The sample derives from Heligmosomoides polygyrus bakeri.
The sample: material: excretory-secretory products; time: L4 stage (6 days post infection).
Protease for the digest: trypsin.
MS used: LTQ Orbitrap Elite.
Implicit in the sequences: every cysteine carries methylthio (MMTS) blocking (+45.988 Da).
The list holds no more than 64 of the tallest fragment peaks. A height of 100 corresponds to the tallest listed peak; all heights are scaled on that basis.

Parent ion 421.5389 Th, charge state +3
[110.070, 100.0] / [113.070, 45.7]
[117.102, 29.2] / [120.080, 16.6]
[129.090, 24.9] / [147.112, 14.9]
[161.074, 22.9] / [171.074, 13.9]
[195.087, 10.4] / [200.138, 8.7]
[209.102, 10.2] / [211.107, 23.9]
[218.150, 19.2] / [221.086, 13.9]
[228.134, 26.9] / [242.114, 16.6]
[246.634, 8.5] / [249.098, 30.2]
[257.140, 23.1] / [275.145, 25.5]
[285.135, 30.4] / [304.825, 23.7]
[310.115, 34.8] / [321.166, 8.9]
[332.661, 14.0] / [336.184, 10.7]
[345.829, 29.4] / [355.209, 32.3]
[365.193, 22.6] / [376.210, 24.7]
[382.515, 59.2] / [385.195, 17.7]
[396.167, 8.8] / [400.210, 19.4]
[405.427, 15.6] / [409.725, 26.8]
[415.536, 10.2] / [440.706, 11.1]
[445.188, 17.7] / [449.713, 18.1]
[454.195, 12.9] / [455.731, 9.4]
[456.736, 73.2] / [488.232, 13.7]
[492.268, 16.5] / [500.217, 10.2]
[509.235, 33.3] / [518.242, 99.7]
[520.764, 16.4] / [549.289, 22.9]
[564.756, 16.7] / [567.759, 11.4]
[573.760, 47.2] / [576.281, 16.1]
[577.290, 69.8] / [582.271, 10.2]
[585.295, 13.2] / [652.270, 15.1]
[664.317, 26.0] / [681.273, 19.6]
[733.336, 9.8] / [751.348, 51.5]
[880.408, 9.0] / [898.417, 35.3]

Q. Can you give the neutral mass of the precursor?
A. It is 1261.595 Da, since (m/z − 1.00728) × 3 gives that value.

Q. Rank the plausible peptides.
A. VQHFSN(+0.98)GHHAK
ID confidence: firm

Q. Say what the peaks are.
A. imm(H) (110.070), imm(F) (120.080), y1 (147.112), int(GH) (195.087), a2 (200.138), int(HA) (209.102), b2-NH3 (211.107), y2 (218.150), b2 (228.134), int(HF-CO) (257.140), y5++ (275.145), int(HF) (285.135), int(N(+0.98)GH) (310.115), y6++ (332.661), y9+++ (345.829), y3 (355.209), b3 (365.193), p-H2O+++ (415.536), y8-H2O++ (440.706), y8++ (449.713), y4 (492.268), y9-H2O++ (509.235), y9++ (518.242), y5 (549.289), y10-NH3++ (573.760), y10++ (582.271), y6 (664.317), y7-H2O (733.336), y7 (751.348), y8-H2O (880.408), y8 (898.417)